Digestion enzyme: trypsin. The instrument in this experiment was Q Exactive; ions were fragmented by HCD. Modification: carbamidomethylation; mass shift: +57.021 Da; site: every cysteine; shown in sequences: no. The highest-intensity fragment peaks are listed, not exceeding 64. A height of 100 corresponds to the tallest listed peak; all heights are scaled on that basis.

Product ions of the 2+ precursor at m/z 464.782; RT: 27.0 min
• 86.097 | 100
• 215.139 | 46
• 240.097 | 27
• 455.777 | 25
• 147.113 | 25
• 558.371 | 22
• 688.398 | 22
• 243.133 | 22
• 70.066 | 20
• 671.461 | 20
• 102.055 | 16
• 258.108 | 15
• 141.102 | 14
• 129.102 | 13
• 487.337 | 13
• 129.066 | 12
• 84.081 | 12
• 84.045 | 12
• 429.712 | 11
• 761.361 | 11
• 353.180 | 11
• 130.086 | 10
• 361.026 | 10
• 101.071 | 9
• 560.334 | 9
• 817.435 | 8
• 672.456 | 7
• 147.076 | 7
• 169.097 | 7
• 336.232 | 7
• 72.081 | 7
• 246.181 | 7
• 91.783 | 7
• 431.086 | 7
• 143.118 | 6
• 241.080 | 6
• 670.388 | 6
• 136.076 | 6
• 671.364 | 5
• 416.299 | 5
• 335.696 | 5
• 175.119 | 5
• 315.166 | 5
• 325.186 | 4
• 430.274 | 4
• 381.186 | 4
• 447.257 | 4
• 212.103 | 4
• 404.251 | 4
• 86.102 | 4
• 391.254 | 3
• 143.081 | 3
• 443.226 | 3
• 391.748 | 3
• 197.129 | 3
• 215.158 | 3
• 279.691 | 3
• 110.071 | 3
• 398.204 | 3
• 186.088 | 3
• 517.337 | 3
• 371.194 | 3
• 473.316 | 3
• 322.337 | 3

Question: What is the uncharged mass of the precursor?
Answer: The expression (m/z − 1.00728) × 2 evaluates to 927.549 Da.

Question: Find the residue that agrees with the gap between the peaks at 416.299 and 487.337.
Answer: Measured gap 71.038 versus residue mass 71.037: a match to alanine (A).

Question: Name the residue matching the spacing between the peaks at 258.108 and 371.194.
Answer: It works out to 113.086, which fits leucine or isoleucine (L/I) (residue mass 113.084).

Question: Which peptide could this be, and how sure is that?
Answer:
  EQLAALRK | very high, 99%

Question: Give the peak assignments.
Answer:
147.113 y1 +K
416.299 y3 +LR
487.337 y4 +A
558.371 y5 +A
279.691 y5++
671.461 y6 +L
336.232 y6++
258.108 b2 +EQ
371.194 b3 +L
129.102 y1-H2O
130.086 y1-NH3
391.748 y7-NH3++
240.097 b2-H2O
241.080 b2-NH3
353.180 b3-H2O
102.055 a1
455.777 precursor-H2O++
143.081 internal-AA
84.045 imm(E-H2O)
84.081 imm(K-NH3)
86.097 imm(L/I)
101.071 imm(Q)

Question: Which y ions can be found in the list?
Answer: y1, y3, y4, y5 and y6.